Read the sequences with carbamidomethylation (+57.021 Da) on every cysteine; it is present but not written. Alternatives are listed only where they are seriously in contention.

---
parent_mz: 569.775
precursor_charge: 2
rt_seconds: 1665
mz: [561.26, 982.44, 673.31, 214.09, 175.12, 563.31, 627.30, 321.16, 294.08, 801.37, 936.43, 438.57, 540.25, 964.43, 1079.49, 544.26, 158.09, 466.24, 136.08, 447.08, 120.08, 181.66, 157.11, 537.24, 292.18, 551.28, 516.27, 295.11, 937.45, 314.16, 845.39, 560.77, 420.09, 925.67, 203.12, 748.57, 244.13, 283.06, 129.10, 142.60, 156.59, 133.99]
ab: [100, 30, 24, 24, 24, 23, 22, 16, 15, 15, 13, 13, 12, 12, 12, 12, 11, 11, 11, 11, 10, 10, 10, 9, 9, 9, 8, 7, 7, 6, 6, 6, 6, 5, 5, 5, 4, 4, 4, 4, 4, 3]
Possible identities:
1. RGACVEQYR, confident
Explained intensity: 53% | Bonds covered: 5 of 8 | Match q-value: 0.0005 | Taxon: Mycobacterium tuberculosis | Order not shown by the fragments: G2-V5
Explained peaks:
  175.12 y1
  466.24 y3
  982.44 y8
  544.26 b5
  673.31 b6
  801.37 b7
  964.43 b8
  157.11 y1-H2O
  158.09 y1-NH3
  321.16 y2-NH3
  936.43 a8
  560.77 precursor-H2O++
  561.26 precursor-NH3++
  136.08 imm. Y

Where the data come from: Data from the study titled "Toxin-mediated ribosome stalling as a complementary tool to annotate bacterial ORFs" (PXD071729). Species sampled: Mycobacterium tuberculosis H37Rv. Protein cleavage by trypsin. MS/MS acquired on Orbitrap Eclipse.